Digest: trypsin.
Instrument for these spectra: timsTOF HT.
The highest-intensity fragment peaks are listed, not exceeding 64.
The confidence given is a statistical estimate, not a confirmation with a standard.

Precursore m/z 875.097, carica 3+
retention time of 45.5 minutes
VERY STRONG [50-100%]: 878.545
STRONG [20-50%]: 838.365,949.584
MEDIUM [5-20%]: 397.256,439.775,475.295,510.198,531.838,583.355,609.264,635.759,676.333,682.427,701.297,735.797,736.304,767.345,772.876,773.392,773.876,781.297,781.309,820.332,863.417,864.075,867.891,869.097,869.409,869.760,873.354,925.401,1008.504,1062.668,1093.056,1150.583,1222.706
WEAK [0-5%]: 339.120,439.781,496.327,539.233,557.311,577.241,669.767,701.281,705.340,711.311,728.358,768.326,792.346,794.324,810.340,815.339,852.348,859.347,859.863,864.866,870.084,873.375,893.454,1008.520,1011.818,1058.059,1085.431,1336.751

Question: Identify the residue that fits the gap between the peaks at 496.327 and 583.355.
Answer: The peaks are 87.028 apart, matching serine (S) with residue mass 87.032.

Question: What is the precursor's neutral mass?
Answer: With 1.00728 as the proton mass, (m/z − 1.00728) × 3 = 2622.269 Da.

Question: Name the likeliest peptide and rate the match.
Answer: {"GEHDAVSAASC[+57.0215]TTNC[+57.0215]LAPVVSVLHK": "99%"}

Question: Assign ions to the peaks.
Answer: y(3)+ (397.256), y(4)+ (496.327), y(5)+ (583.355), y(6)+ (682.427), y(8)+ (878.545), y(8)++ (439.775), y(9)+ (949.584), y(9)++ (475.295), y(10)+ (1062.668), y(10)++ (531.838), y(11)+ (1222.706), y(12)+ (1336.751), y(16)++ (893.454), y(21)++ (1093.056), y(22)++ (1150.583), b(5)+ (510.198), b(6)+ (609.264), b(8)+ (767.345), b(9)+ (838.365), b(10)+ (925.401), b(11)+ (1085.431), b(14)++ (701.281), b(15)++ (781.309), b(17)++ (873.354), b(17)-NH3++ (864.866), precursor-H2O+++ (869.097), precursor-NH3+++ (869.409)